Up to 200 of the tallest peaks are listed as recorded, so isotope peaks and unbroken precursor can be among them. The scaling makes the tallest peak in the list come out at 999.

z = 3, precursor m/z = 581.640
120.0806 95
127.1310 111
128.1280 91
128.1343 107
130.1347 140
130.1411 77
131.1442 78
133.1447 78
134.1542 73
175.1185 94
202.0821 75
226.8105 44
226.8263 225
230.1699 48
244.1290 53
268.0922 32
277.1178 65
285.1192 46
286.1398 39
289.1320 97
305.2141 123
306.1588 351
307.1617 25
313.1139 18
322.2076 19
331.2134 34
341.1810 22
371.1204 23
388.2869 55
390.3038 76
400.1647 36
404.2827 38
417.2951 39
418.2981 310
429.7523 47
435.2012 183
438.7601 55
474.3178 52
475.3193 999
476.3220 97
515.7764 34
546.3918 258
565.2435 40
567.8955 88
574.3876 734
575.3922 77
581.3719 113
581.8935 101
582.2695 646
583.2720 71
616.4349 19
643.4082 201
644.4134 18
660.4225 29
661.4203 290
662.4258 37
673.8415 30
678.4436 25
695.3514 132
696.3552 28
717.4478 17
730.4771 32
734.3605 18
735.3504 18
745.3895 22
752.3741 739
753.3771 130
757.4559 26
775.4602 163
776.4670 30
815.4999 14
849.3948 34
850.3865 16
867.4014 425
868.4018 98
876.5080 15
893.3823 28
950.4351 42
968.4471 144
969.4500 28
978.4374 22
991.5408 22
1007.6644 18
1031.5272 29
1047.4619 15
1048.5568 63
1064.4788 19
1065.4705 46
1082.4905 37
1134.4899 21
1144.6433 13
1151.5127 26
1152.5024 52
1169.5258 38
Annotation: 120.0806: F immonium, 127.1310: reporter ion, 128.1280: reporter ion, 128.1343: reporter ion, 130.1347: reporter ion, 130.1411: reporter ion, 131.1442: reporter ion, 133.1447: reporter ion, 134.1542: reporter ion, 175.1185: y1, 202.0821: internal SN, 244.1290: internal GVS, 277.1178: internal FE, 286.1398: internal DGL, 289.1320: y2-NH3, 305.2141: tag ion, 306.1588: y2, 307.1617: y2 iso1, 390.3038: a1, 418.2981: b1, 435.2012: y3, 475.3193: b2, 476.3220: b2 iso1, 546.3918: a3, 565.2435: y4-NH3, 574.3876: b3, 575.3922: b3 iso1, 643.4082: b4-H2O, 644.4134: b4-H2O iso1, 661.4203: b4, 662.4258: b4 iso1, 695.3514: y5, 696.3552: y5 iso1, 734.3605: y6-H2O, 735.3504: y6-NH3, 752.3741: y6, 753.3771: y6 iso1, 757.4559: b5-H2O, 775.4602: b5, 776.4670: b5 iso1, 849.3948: y7-H2O, 867.4014: y7, 868.4018: y7 iso1, 876.5080: b6, 950.4351: y8-H2O, 968.4471: y8, 969.4500: y8 iso1, 991.5408: b7, 1031.5272: b8-NH3, 1048.5568: b8, 1064.4788: y9-H2O, 1065.4705: y9-NH3, 1082.4905: y9, 1151.5127: y10-H2O, 1152.5024: y10-NH3, 1169.5258: y10
Plausible peptides: {"[+304.2071]-LGVSNTDGLFEMR": "secure, 99%"}
Modifications: a TMTpro tag on the N-terminus | Molecular formula: C69[13C]7H124N18[15N]2O24S | Calculated mass: 1741.8994 Da | Bond coverage: 11 of 12 | Protein match: Membrane protein insertase YidC (yidC, Q6MGL3) | Residues: 122-134 | Neutral mass: 1741.898 Da

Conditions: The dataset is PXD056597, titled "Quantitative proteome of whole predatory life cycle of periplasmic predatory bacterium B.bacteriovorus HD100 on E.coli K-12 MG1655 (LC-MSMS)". Sample source (organism): Bdellovibrio bacteriovorus HD100. Conditions of this sample: strain: HD100 and K-12 MG1655; material: cell pellet; genotype: wild type; medium: Ca/HEPES buffer. For digestion, trypsin was used. Mass spectrometer used: Orbitrap Fusion Lumos.